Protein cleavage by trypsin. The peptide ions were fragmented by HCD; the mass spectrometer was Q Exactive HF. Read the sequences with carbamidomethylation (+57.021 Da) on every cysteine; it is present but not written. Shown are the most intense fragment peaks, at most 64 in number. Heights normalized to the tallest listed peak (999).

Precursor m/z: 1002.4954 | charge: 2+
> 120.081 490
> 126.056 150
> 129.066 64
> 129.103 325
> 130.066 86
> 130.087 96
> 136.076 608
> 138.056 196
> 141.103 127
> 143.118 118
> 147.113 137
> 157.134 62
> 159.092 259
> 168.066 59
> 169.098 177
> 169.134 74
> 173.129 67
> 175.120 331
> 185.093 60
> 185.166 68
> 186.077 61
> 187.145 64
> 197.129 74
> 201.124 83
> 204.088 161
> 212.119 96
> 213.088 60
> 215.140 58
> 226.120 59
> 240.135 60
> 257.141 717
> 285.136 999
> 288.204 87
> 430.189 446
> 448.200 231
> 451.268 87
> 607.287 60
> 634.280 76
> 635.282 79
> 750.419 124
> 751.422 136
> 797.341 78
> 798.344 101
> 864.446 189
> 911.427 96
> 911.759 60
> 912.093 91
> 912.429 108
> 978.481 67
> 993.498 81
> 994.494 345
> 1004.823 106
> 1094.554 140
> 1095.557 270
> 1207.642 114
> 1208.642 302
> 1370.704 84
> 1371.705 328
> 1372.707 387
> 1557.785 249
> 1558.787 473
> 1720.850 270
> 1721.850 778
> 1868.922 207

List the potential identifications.
1. HFYWYLTNEGIEYLR | 0.99

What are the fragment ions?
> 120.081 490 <Imm-F>
> 126.056 150 <none>
> 129.066 64 <none>
> 129.103 325 <none>
> 130.066 86 <none>
> 130.087 96 <none>
> 136.076 608 <Imm-Y>
> 138.056 196 <none>
> 141.103 127 <none>
> 143.118 118 <none>
> 147.113 137 <none>
> 157.134 62 <none>
> 159.092 259 <Imm-W>
> 168.066 59 <none>
> 169.098 177 <none>
> 169.134 74 <none>
> 173.129 67 <none>
> 175.120 331 <y1>
> 185.093 60 <none>
> 185.166 68 <none>
> 186.077 61 <none>
> 187.145 64 <int LT-CO>
> 197.129 74 <int LT-H2O>
> 201.124 83 <none>
> 204.088 161 <none>
> 212.119 96 <none>
> 213.088 60 <none>
> 215.140 58 <int LT>
> 226.120 59 <none>
> 240.135 60 <none>
> 257.141 717 <a2>
> 285.136 999 <b2>
> 288.204 87 <y2>
> 430.189 446 <b3-H2O>
> 448.200 231 <b3>
> 451.268 87 <y3>
> 607.287 60 <none>
> 634.280 76 <b4>
> 635.282 79 <none>
> 750.419 124 <y6>
> 751.422 136 <none>
> 797.341 78 <b5>
> 798.344 101 <none>
> 864.446 189 <none>
> 911.427 96 <none>
> 911.759 60 <none>
> 912.093 91 <none>
> 912.429 108 <none>
> 978.481 67 <none>
> 993.498 81 <y8>
> 994.494 345 <none>
> 1004.823 106 <none>
> 1094.554 140 <y9>
> 1095.557 270 <none>
> 1207.642 114 <y10>
> 1208.642 302 <none>
> 1370.704 84 <y11>
> 1371.705 328 <none>
> 1372.707 387 <none>
> 1557.785 249 <none>
> 1558.787 473 <none>
> 1720.850 270 <none>
> 1721.850 778 <none>
> 1868.922 207 <none>

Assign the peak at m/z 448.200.
Assignment for m/z 448.200: b3, i.e. the first 3 residues (HFY), charge 1+.

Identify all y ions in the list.
y1, y2, y3, y6, y8, y9, y10 and y11.

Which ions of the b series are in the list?
b2, b3, b4 and b5.